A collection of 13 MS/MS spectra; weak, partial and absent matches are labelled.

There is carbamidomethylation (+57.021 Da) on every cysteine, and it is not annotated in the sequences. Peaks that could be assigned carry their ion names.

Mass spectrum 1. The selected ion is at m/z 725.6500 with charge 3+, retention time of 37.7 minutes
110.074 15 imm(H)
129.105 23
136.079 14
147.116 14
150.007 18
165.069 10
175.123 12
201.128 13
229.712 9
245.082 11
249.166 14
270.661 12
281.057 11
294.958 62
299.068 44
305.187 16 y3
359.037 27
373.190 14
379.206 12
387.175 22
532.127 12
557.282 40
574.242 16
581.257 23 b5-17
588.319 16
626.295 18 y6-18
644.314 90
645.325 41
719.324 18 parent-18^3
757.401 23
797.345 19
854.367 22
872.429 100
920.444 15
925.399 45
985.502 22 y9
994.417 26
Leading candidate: QFQGHTDGASCIDISHDGTK with an M+1 precursor, probability 45%; alternatively QFQ[Deamidated]GHTDGASCIDISHDGTK, probability 10%; alternatively Q[Deamidated]FQGHTDGASCIDISHDGTK, probability 5%; alternatively other, probability 40%

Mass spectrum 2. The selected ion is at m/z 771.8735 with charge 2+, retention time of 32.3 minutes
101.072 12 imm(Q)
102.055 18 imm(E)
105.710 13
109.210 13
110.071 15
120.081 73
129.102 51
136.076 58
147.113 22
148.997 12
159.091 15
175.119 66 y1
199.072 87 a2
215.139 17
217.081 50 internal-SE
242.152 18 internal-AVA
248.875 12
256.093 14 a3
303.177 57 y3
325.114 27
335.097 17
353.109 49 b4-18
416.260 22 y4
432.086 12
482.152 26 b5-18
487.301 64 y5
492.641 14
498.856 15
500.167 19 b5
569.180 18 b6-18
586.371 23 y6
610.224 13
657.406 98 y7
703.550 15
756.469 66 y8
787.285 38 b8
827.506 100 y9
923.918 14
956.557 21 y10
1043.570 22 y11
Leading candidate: [Gln->pyro-Glu]-QDGSESEAVAVALAGR, probability 99%
Elemental formula: C63H103N19O26
Theoretical neutral mass: 1541.7322 Da
Error: +0.2 ppm
Protein: Rho GTPase-activating protein 45 (ARHGAP45, Q92619)
Stretches of unproven order: Q1-E5, A14-G15

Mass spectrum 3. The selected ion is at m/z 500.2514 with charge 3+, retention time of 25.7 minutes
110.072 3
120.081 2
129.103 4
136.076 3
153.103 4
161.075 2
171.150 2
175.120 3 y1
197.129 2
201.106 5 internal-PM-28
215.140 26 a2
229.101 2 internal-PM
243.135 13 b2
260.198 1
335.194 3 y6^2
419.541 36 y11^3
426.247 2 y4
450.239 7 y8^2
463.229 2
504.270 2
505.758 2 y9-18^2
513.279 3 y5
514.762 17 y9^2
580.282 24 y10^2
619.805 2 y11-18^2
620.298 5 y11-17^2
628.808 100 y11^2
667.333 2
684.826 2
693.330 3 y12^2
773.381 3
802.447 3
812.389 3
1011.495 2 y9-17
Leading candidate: LEPMETERSPGPR, probability 99%
Elemental formula: C62H103N19O22S
Theoretical neutral mass: 1497.7246 Da
Error: +5.2 ppm
Protein: Zinc finger protein 263 (ZNF263, O14978)
Stretches of unproven order: T6-E7, P10-P12

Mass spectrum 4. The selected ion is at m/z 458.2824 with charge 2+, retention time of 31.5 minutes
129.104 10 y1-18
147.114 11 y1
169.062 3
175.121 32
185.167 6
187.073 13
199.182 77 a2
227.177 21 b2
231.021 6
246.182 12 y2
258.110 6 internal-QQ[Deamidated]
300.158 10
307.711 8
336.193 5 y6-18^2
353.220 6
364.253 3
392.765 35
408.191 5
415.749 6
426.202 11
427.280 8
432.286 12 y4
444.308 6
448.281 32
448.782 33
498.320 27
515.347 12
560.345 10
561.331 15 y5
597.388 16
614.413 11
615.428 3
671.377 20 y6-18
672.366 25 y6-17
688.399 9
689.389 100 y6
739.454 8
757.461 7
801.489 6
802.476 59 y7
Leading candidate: ILQQ[Deamidated]SVVK, probability 75%; alternatively ILQ[Deamidated]QSVVK, probability 20%
Protein: Phosducin-like protein 3 (PDCL3, Q9H2J4)

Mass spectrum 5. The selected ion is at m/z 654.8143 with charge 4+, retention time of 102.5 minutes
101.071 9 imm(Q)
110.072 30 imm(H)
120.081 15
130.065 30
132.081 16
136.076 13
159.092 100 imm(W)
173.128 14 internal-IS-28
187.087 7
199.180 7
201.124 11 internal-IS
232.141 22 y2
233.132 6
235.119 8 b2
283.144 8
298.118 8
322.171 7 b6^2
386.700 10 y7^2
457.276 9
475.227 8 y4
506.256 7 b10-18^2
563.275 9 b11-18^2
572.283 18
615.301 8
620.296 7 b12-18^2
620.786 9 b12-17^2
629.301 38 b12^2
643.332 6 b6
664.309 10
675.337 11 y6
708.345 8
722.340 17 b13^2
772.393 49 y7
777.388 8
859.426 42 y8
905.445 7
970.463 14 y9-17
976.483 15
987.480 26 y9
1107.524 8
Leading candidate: HPISHAIDGTNNWWQSPSIQN[Deamidated]GR, probability 95%
Elemental formula: C114H166N36O36
Theoretical neutral mass: 2615.2265 Da
Error: +0.6 ppm
Protein: Laminin subunit alpha-1 (LAMA1, P25391)
Stretches of unproven order: H1-P2, I3-A6, I7-N12, S18-I19, Q20-N21, G22-R23

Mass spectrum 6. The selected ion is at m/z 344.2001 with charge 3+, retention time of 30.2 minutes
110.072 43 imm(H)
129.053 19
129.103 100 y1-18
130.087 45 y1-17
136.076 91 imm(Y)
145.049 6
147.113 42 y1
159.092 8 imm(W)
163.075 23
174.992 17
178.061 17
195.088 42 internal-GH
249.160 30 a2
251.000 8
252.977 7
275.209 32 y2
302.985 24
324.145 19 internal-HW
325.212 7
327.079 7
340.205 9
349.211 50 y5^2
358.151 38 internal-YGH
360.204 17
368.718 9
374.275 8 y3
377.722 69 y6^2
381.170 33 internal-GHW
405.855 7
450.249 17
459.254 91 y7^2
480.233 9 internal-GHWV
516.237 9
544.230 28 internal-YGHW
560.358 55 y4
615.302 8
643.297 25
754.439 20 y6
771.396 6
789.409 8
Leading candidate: LYGHWVKK, probability 70%; alternatively IYGHWVKK, probability 25%

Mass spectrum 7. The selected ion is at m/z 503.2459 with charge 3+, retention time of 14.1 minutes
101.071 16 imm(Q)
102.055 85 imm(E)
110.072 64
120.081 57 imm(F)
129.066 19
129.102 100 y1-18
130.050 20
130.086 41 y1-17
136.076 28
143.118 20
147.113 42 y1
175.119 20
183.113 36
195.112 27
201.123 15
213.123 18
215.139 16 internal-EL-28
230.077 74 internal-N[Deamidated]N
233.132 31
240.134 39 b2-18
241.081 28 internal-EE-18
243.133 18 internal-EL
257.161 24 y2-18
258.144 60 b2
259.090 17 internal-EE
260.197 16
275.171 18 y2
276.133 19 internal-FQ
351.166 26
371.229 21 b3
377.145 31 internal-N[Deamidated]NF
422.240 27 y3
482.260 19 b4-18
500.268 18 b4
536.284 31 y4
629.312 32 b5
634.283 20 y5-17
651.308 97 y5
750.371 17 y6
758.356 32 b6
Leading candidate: KELEEEVN[Deamidated]NFQK, probability 90%; alternatively KELEEEVNN[Deamidated]FQK, probability 5%
Elemental formula: C65H102N16O25
Theoretical neutral mass: 1506.7202 Da
Error: -2.9 ppm
Protein: Septin-11 (SEPTIN11, Q9NVA2)
Stretches of unproven order: K1-E2

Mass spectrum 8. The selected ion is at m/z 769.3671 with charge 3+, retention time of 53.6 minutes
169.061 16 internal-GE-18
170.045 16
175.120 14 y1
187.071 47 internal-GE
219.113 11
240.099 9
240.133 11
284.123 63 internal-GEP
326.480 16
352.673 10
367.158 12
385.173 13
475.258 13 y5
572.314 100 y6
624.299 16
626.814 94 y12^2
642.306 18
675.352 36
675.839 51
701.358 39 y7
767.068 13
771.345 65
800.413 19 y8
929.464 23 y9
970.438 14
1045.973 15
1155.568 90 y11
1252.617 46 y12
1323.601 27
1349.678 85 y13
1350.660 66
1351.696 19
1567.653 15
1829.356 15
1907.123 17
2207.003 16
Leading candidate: [Carbamyl]-SGEPGQTSVAPPPEEVEPGSGVR, probability 90%
Elemental formula: C96H152N28O38
Theoretical neutral mass: 2305.0822 Da
Error: -1.2 ppm
Protein: Migration and invasion enhancer 1 (MIEN1, Q9BRT3)
Stretches of unproven order: S1-A10, P13-E14, G19-V22

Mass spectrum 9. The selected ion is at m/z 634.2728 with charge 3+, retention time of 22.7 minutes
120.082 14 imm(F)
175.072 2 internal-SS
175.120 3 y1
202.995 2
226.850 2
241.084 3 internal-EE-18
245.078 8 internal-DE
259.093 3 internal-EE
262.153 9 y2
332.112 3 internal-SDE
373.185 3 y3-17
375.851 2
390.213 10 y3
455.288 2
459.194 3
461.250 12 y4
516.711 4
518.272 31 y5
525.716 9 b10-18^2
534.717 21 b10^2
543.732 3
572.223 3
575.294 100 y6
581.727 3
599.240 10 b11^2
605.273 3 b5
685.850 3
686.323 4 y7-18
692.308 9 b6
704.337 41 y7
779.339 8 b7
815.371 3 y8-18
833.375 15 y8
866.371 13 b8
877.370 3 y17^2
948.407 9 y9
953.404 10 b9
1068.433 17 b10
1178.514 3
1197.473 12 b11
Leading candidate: FGDRESSSSDEEGGAQSR, probability 99%
Elemental formula: C73H113N25O35
Theoretical neutral mass: 1899.7831 Da
Error: +7.1 ppm
Protein: Dapper homolog 2 (DACT2, Q5SW24)
Stretches of unproven order: G2-E5

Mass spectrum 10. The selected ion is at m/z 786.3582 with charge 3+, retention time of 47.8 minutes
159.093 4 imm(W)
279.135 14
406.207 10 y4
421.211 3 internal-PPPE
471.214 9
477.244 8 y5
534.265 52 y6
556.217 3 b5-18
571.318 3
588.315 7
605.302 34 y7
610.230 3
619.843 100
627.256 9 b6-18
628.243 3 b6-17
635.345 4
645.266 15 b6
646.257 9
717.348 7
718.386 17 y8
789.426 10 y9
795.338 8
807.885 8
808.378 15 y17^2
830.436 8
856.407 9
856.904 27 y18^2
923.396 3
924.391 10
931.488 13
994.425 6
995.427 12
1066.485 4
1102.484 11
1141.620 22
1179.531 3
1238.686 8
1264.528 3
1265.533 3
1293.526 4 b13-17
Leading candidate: SQGDWAPPPEGGMEQ[Deamidated]ALAGASSGR, probability 85%; alternatively other, probability 15%
Elemental formula: C98H149N29O37S
Theoretical neutral mass: 2356.0390 Da
Error: +5.8 ppm
Protein: Zinc finger protein 263 (ZNF263, O14978)
Stretches of unproven order: S1-A6, P8-Q15, S21-R24

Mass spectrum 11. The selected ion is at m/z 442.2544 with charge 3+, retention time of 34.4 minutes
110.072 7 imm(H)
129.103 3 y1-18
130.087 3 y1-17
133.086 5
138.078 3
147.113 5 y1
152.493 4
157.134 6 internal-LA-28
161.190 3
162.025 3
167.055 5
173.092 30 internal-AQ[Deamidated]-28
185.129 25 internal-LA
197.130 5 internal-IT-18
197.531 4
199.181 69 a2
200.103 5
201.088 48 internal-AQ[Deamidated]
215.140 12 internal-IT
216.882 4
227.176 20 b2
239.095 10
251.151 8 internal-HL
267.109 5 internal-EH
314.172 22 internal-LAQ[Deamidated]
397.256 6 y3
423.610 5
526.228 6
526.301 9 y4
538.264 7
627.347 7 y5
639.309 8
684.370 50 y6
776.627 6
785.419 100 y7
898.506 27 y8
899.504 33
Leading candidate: ILAQ[Deamidated]ITGTEHLK, probability 98%
Elemental formula: C59H101N15O19
Theoretical neutral mass: 1323.7398 Da
Error: +1.2 ppm
Protein: PDZ and LIM domain protein 5 (PDLIM5, Q96HC4)
Stretches of unproven order: A3-Q4, H10-L11

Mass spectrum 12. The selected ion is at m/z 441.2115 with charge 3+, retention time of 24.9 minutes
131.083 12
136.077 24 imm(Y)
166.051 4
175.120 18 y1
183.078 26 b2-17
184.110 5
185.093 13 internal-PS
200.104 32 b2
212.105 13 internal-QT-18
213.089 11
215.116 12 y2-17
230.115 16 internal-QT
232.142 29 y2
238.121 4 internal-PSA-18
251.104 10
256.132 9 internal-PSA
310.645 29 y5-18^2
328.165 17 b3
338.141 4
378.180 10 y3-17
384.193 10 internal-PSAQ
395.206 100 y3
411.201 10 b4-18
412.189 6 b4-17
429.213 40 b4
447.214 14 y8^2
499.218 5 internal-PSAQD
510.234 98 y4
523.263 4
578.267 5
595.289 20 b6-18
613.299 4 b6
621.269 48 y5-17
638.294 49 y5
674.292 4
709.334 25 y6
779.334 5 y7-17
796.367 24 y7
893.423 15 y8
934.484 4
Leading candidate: AQQTPSAQDYGR, probability 99%
Elemental formula: C54H84N18O21
Theoretical neutral mass: 1320.6058 Da
Error: +5.2 ppm
Protein: Dapper homolog 2 (DACT2, Q5SW24)
Stretches of unproven order: A1-Q2

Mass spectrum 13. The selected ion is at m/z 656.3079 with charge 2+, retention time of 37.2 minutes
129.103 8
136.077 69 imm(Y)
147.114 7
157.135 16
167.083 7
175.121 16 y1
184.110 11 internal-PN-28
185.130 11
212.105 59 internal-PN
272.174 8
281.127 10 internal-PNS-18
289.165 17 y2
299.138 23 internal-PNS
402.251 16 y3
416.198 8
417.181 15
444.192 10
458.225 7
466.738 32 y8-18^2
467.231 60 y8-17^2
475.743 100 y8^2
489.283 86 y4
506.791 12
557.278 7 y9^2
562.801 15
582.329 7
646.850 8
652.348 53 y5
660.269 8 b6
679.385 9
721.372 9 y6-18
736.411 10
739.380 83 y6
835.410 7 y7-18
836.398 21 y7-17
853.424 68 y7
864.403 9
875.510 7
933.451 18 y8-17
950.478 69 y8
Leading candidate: [Gln->pyro-Glu]-QSYPNSYSLNR, probability 99%
Elemental formula: C57H82N16O20
Theoretical neutral mass: 1310.5891 Da
Error: +9.2 ppm
Protein: Solute carrier family 35 member E1 (SLC35E1, Q96K37)
Stretches of unproven order: Q1-S2

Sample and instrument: This sample is of Homo sapiens origin. Digest: trypsin. Peptide fragmentation: HCD.